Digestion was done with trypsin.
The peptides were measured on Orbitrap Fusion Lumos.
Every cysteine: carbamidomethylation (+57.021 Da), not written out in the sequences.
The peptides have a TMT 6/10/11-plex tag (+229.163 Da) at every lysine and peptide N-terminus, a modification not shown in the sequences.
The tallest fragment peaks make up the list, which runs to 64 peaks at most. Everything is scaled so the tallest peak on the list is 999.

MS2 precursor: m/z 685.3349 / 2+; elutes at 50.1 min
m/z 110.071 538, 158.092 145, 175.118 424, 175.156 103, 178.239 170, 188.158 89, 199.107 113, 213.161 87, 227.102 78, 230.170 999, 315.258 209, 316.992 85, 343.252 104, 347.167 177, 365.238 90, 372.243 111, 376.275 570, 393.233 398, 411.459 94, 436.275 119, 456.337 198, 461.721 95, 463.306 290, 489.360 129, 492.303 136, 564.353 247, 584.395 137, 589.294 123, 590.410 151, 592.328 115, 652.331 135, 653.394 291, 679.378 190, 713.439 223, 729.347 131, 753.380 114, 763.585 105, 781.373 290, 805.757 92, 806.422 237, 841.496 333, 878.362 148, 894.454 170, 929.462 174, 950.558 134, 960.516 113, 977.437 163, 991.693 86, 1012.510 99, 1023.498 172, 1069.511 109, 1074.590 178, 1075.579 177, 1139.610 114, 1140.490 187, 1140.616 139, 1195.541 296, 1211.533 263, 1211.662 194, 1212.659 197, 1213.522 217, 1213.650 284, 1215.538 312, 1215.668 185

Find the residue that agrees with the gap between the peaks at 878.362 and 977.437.
The gap comes to 99.075. The residue that fits is valine (V), residue mass 99.068.

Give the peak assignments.
158.092: y1-NH3
175.118: y1
230.170: intact tag
347.167: y3
365.238: a1
393.233: b1
492.303: b2
589.294: y5
652.331: b3
753.380: a4
781.373: b4
878.362: y7
894.454: b5
977.437: y8
1023.498: b6
1195.541: b8

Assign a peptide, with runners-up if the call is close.
YVCELEGDR (99%)
Apparently also in the isolation window: LIQEQHPEEETIK (3+, m/z 684.72): y1 376.275, b2 456.337, y2 489.360, b3 584.395, y3 590.410, b4 713.439, b5 841.496, y7 1074.590